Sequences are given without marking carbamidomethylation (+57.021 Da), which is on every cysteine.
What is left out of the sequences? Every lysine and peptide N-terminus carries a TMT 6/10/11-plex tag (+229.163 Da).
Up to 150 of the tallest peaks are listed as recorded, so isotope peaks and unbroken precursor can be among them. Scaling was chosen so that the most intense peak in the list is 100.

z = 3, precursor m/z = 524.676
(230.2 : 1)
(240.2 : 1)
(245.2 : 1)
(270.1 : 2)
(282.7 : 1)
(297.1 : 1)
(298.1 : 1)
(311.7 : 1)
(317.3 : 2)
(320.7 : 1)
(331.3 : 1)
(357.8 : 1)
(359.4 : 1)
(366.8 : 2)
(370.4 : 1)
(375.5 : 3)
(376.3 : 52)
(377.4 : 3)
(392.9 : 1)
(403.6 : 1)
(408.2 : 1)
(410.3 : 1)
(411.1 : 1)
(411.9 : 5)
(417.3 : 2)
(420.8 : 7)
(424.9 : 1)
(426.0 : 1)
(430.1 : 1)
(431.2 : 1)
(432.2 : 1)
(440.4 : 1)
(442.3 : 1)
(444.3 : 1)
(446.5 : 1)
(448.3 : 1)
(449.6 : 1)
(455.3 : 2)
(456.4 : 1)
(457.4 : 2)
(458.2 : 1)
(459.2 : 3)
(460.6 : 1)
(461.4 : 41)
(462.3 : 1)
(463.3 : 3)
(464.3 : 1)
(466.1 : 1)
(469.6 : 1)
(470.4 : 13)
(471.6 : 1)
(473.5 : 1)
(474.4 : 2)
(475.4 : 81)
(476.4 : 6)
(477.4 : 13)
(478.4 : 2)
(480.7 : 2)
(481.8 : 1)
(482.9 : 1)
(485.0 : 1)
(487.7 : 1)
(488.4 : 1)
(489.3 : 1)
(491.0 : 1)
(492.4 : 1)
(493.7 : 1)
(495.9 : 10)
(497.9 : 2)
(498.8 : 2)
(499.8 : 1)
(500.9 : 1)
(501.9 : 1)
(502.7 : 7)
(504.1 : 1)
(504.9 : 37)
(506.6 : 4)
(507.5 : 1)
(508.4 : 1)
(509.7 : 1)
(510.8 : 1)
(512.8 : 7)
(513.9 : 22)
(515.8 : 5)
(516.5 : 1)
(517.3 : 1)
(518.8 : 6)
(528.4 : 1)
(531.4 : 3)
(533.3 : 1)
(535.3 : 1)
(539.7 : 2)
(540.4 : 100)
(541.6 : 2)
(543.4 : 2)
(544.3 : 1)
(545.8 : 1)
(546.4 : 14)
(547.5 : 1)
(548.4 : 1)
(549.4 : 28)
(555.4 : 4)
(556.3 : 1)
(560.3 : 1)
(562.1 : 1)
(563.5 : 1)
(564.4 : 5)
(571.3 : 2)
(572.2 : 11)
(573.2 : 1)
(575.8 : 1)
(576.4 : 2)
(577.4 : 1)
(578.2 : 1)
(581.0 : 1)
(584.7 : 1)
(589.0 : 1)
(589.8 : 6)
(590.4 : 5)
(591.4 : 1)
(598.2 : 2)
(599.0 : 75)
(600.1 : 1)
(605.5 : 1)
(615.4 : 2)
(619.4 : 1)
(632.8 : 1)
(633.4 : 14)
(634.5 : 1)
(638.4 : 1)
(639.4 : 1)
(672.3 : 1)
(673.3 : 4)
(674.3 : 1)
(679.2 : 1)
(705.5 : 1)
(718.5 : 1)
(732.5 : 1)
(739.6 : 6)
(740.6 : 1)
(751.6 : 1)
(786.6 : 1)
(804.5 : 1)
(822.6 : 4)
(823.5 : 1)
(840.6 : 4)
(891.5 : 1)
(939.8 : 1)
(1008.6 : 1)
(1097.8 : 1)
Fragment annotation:
- 376.3: y1 +K
- 475.4: y2 +V
- 546.4: y3 +A
- 633.4: y4 +S
- 366.8: y5^2 +V
- 417.3: y6^2 +T
- 543.4: b3 +LVT
- 739.6: b5 +PV
- 840.6: b6 +T
- 420.8: b6^2
- 470.4: b7^2 +V
- 513.9: b8^2 +S
- 549.4: b9^2 +A
- 599.0: b10^2 +V
- 822.6: b6-H2O
- 411.9: b6-H2O^2
- 461.4: b7-H2O^2
- 504.9: b8-H2O^2
- 540.4: b9-H2O^2
- 377.4: y1 iso1
- 476.4: y2 iso1
- 544.3: b3 iso1
- 547.5: y3 iso1
- 634.5: y4 iso1
- 740.6: b5 iso1
- 823.5: b6-H2O iso1
Best candidate: LVTPVTVSAVK
Confidence: 99%
Modified residues: only the fixed ones; Matched intensity: 73%; Bond coverage: 7 of 10; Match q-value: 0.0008; From protein: Host cell factor 1 (HCFC1, P51610); Protein's organism: Homo sapiens; Observed mass: 1571.006 Da

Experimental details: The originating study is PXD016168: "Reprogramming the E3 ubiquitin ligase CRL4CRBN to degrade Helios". The biological source of the sample is Homo sapiens. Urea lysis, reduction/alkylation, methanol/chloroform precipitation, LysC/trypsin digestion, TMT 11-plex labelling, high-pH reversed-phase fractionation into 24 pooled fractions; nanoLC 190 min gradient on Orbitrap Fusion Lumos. Sample details: run type: fraction series; strain: Jurkat; material: cells; health: T-cell acute lymphoblastic leukemia cell line; time: 4 hours; tmt channels: vehicle (DMSO) x3, ALV1 1 µM, ALV2 1 µM; fraction: 23. Peptides were produced with trypsin as the protease. Peptides were fragmented with CID and the spectra were recorded on Orbitrap Fusion Lumos. Fragment m/z values are accurate only to about 0.5.